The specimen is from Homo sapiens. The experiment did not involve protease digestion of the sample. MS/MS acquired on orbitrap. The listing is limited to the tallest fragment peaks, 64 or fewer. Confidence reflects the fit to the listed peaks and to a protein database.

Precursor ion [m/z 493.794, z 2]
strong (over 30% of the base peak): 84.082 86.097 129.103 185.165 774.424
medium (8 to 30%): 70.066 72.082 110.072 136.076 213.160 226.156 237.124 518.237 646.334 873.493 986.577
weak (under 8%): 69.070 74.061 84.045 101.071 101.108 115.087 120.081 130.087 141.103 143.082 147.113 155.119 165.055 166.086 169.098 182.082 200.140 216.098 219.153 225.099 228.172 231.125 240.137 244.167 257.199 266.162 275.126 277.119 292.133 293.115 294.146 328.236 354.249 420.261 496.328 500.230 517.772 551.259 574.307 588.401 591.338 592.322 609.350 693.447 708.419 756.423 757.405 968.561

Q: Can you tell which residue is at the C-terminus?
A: It is phenylalanine (F).

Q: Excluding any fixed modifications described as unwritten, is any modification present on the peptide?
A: No reportable modification.

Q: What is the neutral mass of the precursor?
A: It comes to 985.573 Da, via (m/z − 1.00728) × 2.

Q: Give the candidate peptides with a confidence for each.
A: IVKKHSQF
ID confidence: 0.99

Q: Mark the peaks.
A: [(72.082, "Imm-V"), (84.045, "Imm-Q-NH3"), (84.082, "Imm-K-NH3"), (86.097, "Imm-L/I"), (101.071, "Imm-Q"), (101.108, "Imm-K"), (110.072, "Imm-H"), (120.081, "Imm-F"), (166.086, "y1"), (185.165, "a2"), (213.160, "b2"), (216.098, "internal-SQ"), (225.099, "internal-HS"), (228.172, "internal-VK"), (257.199, "internal-KK"), (266.162, "internal-KH"), (277.119, "y2-NH3"), (294.146, "y2"), (500.230, "y4-H2O"), (518.237, "y4"), (588.401, "b5-H2O"), (646.334, "y5"), (693.447, "b6"), (756.423, "y6-H2O"), (757.405, "y6-NH3"), (774.424, "y6"), (873.493, "y7"), (986.577, "precursor")]

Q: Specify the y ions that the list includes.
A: y1, y2, y4, y5, y6 and y7.

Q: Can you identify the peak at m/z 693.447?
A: What appears at m/z 693.447 is b6, namely the first 6 residues (IVKKHS), charge 1+.